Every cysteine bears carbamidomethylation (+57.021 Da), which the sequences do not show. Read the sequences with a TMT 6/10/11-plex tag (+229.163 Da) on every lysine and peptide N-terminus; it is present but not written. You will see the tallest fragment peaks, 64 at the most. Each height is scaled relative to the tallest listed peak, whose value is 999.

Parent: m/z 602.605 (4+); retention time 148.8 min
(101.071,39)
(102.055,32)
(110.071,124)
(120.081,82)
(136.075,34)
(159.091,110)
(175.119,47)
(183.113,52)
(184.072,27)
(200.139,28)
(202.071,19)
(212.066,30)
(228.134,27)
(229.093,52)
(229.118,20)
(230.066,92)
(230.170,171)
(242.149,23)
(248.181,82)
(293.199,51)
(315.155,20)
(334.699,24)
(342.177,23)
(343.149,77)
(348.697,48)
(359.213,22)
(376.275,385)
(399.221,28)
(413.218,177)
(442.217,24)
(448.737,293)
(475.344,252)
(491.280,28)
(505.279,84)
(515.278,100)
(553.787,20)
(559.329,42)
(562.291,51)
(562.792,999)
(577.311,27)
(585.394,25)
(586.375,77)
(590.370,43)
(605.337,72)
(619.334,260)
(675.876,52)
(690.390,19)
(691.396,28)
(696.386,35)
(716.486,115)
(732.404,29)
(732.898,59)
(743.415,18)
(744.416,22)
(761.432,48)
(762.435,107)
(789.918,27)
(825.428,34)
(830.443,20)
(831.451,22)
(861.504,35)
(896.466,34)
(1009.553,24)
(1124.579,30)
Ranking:
- EISHEAIDLINNLLQVK | 0.99
Explained intensity: 71%
Backbone bonds with an ion: 14 of 16
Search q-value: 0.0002
Species: Mus musculus
Order taken from the database: I2-S3, L14-Q15
Assignments: 101.071 = imm. Q, 102.055 = imm. E, 110.071 = imm. H, 200.139 = int. IN-CO, 228.134 = int. IN, 229.093 = int. NN, 229.118 = int. ID, 230.170 = cleaved tag, 242.149 = int. LQ, 342.177 = int. INN, 348.697 = b4^2+, 359.213 = b1, 376.275 = y1, 413.218 = b5^2+, 448.737 = b6^2+, 475.344 = y2, 505.279 = b7^2+, 553.787 = b8-H2O^2+, 559.329 = b3, 562.792 = b8^2+, 585.394 = y3-H2O, 586.375 = y3-NH3, 619.334 = b9^2+, 675.876 = b10^2+, 696.386 = b4, 716.486 = y4, 732.898 = b11^2+, 789.918 = b12^2+, 825.428 = b5, 896.466 = b6, 1009.553 = b7, 1124.579 = b8

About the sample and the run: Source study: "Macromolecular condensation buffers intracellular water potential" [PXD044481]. Sampled organism(s): Mus musculus. Digestion protease: trypsin. Fragmentation: HCD; instrument: Q Exactive.